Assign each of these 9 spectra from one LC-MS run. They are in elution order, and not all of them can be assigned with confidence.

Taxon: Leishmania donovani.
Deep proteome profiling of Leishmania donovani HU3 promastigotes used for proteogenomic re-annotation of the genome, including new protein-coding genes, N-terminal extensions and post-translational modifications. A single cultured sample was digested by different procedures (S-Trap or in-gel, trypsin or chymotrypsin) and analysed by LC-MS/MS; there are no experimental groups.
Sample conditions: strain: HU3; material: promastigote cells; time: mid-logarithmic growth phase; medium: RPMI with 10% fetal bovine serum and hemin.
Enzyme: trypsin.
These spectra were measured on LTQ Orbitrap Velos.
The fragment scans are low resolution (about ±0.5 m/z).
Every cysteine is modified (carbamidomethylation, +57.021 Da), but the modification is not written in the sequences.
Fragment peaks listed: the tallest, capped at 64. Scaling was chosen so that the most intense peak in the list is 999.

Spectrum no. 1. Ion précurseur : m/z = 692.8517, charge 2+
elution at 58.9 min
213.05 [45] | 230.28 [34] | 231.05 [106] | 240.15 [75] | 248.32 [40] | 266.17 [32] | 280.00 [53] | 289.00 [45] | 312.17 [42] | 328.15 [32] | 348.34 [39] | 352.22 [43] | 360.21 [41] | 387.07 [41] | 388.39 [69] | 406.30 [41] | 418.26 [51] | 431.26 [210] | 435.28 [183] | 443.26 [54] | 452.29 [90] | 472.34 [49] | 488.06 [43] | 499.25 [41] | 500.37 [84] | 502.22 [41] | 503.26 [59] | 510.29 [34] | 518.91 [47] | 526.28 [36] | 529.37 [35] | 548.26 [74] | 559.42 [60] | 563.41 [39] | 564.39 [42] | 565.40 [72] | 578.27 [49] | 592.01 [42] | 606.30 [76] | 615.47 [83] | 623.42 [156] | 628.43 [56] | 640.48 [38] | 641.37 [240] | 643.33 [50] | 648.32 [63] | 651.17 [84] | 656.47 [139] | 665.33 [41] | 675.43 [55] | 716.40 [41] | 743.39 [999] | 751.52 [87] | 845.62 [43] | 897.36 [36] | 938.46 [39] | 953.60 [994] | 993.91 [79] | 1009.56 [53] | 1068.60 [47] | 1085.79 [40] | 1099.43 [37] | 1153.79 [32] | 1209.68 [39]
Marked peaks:
mz,ion
388.39,y3 +VNR
502.22,y4 +N
559.42,y5 +G
743.39,y7 +PS
953.60,y9 +PL
1153.79,y11 +EA
231.05,b2 +TE
360.21,b3 +E
431.26,b4 +A
641.37,b6 +PL
1209.68,b12
628.43,y6-H2O
213.05,b2-H2O
510.29,b5-H2O
623.42,b6-H2O
500.37,a5
Best candidate: TEEAPLPSGNVNR picked at isotope +1 (0.99)

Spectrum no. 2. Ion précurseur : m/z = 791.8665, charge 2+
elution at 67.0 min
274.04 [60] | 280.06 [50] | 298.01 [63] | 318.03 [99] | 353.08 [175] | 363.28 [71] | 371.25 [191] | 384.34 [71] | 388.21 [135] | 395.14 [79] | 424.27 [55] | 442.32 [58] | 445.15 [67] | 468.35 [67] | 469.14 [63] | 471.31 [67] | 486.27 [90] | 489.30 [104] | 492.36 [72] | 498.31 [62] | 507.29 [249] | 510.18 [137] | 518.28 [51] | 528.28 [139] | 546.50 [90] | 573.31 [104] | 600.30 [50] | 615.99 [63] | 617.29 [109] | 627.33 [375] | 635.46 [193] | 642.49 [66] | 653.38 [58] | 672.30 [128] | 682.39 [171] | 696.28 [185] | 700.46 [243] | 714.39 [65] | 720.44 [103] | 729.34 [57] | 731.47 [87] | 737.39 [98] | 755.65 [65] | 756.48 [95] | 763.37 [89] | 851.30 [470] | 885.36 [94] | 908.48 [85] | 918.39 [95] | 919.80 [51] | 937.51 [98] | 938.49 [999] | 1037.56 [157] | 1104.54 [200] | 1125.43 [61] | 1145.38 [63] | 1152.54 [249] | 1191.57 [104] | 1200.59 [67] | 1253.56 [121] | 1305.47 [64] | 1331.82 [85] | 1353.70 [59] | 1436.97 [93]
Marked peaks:
mz,ion
507.29,y4
635.46,y5 +Q
851.30,y7 +SQ[Deamidated]
938.49,y8 +S
1037.56,y9 +V
1152.54,y10 +D
1253.56,y11 +T
489.30,y4-H2O
528.28,b5-H2O
714.39,b7-H2O
518.28,a5
617.29,y5-H2O or a6
627.33,b6-H2O or y11 2+
Best candidate: ETVTDVSSQ[Deamidated]QCLSK (0.75)

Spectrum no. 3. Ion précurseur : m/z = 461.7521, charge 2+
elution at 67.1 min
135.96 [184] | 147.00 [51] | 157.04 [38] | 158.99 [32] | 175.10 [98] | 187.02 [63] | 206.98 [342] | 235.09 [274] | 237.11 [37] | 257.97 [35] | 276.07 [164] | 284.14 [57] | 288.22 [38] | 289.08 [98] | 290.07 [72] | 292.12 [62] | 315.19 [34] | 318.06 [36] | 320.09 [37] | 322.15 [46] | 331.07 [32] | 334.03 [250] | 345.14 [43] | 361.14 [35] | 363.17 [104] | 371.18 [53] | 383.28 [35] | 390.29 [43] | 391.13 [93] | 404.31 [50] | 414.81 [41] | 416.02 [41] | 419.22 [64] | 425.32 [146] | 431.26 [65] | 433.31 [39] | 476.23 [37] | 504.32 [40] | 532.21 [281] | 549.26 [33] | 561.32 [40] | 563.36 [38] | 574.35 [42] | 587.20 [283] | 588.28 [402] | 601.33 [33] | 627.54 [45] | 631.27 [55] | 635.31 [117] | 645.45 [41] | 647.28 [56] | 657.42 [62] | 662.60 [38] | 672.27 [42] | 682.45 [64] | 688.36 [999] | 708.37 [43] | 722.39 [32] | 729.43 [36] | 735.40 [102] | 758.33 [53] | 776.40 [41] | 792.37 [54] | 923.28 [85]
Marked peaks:
mz,ion
147.00,y1 +K
276.07,y2 +E
419.22,y3 +E[Methyl]
532.21,y4 +L
631.27,y5 +V
688.36,y6 +G
235.09,b2 +AY
292.12,b3 +G
391.13,b4 +V
504.32,b5 +L
647.28,b6 +E[Methyl]
776.40,b7 +E
758.33,b7-H2O
206.98,a2
363.17,a4
476.23,a5
135.96,imm Y
Best candidate: AYGVLE[Methyl]EK (0.85)

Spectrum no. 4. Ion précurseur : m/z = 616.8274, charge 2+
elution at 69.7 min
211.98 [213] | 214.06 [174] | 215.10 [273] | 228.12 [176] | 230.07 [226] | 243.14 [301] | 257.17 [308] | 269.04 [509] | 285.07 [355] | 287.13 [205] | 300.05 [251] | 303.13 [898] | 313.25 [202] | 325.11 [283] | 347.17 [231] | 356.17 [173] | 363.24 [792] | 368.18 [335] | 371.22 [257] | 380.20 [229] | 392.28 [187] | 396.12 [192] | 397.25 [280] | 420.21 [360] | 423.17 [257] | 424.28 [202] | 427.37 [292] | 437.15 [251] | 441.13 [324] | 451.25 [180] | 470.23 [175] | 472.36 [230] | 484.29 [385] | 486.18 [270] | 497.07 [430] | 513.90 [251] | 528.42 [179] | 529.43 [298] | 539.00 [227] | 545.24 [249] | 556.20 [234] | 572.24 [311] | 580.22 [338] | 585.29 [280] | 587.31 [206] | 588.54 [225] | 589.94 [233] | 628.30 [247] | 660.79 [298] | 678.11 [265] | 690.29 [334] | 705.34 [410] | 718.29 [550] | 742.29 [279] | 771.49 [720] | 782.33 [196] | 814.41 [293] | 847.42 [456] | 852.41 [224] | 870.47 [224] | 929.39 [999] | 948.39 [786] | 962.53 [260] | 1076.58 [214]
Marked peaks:
mz,ion
363.24,y3 +SEK
718.29,y6 +LE[Methyl]V
847.42,y7 +E
948.39,y8 +T
1076.58,y10 +GA
539.00,y10 2+
214.06,b3 +VGG
285.07,b4 +A
628.30,b7 +TEL
771.49,b8 +E[Methyl]
870.47,b9 +V
587.31,y5-H2O
368.18,b5-H2O
852.41,b9-H2O
Best candidate: VGGATELE[Methyl]VSEK (0.90)

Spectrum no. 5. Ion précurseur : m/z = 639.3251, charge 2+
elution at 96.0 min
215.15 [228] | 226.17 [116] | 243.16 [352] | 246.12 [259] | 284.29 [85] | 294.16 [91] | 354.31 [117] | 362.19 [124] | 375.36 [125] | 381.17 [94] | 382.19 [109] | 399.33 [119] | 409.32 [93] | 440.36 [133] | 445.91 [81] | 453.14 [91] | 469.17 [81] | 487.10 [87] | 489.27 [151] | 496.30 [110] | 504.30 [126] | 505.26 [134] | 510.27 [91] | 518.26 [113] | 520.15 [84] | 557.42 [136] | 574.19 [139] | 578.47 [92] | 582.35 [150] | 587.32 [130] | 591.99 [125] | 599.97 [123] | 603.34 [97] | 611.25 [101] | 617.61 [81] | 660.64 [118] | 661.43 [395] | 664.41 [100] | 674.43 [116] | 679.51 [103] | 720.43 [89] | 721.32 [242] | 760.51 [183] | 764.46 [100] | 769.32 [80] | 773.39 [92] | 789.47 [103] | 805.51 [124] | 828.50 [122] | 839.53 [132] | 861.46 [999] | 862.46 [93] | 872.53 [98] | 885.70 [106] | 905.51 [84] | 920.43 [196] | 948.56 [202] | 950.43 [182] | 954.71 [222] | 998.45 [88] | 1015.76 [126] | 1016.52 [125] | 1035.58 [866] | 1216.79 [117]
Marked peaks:
mz,ion
246.12,y2 +AR
375.36,y3 +Q[Deamidated]
504.30,y4 +E
764.46,y6 +FI
861.46,y7 +P
948.56,y8 +S
1035.58,y9 +S
243.16,b2 +LE
661.43,b6
399.33,b4-H2O
496.30,b5-H2O
215.15,a2
862.46,y7 13C
Best candidate: LESSPFIEQ[Deamidated]AR (0.99)

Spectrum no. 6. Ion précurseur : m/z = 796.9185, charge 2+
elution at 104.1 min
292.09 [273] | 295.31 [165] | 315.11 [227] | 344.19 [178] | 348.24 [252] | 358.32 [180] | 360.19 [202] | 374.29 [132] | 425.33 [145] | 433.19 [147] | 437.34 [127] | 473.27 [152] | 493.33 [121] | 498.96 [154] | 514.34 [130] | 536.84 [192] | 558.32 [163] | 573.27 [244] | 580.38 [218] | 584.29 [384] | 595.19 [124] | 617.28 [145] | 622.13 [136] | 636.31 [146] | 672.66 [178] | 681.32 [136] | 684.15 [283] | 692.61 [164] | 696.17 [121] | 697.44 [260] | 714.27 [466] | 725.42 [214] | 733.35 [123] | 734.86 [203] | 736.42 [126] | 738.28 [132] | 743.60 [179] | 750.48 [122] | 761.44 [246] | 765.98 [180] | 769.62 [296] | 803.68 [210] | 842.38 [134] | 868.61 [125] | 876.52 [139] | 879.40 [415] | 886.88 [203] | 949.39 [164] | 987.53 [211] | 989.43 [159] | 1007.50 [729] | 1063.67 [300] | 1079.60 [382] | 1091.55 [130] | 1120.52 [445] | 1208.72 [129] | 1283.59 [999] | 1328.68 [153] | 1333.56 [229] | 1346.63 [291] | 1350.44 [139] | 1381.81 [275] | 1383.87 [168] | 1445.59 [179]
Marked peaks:
mz,ion
493.33,y5
750.48,y7 +E[Methyl]N
879.40,y8 +E
1007.50,y9 +Q
1120.52,y10 +L
1283.59,y11 +Y
473.27,b4
714.27,b6 +LQ
733.35,y7-NH3
989.43,y9-H2O
697.44,b6-NH3
1328.68,b12-NH3
558.32,a5
Best candidate: IPVYLQEE[Methyl]NTSGTK (0.25); alternatively IPVYLQE[Methyl]ENTSGTK (0.15)

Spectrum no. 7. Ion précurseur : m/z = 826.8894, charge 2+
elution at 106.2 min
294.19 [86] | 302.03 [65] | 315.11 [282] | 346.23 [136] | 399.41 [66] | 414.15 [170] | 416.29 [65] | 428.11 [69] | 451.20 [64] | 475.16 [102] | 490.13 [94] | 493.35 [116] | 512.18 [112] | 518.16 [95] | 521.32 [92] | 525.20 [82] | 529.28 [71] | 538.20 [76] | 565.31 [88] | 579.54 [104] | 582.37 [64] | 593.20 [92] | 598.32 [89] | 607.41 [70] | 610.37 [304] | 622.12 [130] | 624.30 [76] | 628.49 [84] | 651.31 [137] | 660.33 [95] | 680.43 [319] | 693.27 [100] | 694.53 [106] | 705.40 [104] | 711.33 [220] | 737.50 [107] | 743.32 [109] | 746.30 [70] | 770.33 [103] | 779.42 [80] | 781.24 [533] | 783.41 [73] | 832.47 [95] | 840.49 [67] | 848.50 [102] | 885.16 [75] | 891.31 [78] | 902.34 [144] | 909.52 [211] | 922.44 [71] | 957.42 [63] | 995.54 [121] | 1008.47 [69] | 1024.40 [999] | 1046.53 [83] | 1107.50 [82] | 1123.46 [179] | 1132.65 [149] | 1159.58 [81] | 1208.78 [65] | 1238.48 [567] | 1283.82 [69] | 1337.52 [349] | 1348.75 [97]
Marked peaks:
mz,ion
565.31,y4
680.43,y5 +D
781.24,y6 +T
1024.40,y8 +DQ
1123.46,y9 +V
1238.48,y10 +D
1337.52,y11 +V
315.11,b3 +NSI
414.15,b4 +V
529.28,b5 +D
743.32,b7 +VD
891.31,y7-H2O
512.18,b5-NH3
610.37,b6-H2O
Best candidate: NSIVDVDQTDEFNR picked at isotope +1 (0.99)

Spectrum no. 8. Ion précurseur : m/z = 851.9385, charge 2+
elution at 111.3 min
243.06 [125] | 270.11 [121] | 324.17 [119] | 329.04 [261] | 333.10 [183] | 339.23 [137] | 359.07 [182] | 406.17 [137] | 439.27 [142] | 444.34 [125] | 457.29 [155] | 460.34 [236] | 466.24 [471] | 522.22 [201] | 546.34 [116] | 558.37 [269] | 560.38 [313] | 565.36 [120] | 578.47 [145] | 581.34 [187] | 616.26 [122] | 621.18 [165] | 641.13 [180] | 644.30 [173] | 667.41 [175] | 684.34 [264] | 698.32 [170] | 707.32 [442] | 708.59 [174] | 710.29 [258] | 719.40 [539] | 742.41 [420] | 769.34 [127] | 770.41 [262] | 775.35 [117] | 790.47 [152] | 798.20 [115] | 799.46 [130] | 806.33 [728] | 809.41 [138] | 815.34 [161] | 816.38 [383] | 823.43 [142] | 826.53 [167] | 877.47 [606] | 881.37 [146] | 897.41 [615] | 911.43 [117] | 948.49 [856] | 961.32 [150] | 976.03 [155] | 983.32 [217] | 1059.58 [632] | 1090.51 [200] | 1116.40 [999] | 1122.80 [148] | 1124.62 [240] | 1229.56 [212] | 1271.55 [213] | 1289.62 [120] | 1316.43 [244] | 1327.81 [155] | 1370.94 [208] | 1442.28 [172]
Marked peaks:
mz,ion
333.10,y3 +ASR
719.40,y7
806.33,y8 +S
877.47,y9 +A
439.27,y9 2+
948.49,y10 +A
1090.51,y12 +AA
684.34,b6
826.53,b8 +AA
897.41,b9 +A
1271.55,b13
339.23,b3-H2O
667.41,b6-NH3
809.41,b8-NH3
1124.62,b12-H2O
Best candidate: VQELE[Methyl]AAAASSAEVASR (0.45); alternatively VQE[Methyl]LEAAAASSAEVASR (0.40)

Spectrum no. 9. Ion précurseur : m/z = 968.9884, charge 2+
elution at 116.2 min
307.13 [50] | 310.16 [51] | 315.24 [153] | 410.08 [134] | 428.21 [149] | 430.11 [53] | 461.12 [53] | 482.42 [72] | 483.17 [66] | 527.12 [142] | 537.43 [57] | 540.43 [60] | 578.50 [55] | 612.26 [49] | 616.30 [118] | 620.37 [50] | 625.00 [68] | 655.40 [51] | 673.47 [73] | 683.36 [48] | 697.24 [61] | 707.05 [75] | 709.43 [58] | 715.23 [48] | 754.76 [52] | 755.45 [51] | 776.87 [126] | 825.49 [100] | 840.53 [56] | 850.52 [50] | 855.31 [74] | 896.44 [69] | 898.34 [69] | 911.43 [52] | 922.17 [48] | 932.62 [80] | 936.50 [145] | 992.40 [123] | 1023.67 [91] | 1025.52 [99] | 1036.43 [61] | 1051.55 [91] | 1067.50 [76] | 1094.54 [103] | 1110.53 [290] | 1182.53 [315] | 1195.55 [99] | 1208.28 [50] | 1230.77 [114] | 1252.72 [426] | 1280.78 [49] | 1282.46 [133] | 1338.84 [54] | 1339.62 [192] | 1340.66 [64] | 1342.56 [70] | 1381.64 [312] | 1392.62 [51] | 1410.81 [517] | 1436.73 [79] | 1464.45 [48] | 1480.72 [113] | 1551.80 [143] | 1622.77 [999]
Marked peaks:
mz,ion
315.24,y3 +PAK
936.50,y10
1023.67,y11 +S
1094.54,y12 +A
1195.55,y13 +T
1252.72,y14 +G
1339.62,y15 +S
1410.81,y16 +A
755.45,y17 2+ +V
911.43,y21 2+
428.21,b5
527.12,b6 +V
1230.77,b15
1381.64,b16 +E[Cation:Na]
1480.72,b17 +V
1551.80,b18 +A
1622.77,b19 +A
1392.62,y16-H2O
410.08,b5-H2O
825.49,b10-H2O
896.44,b11-H2O
1340.66,y15 13C
Best candidate: DVAAAVASGTASSAAEVAAPAK plus a sodium ion in place of a proton (+21.982 Da), site not determined (0.90)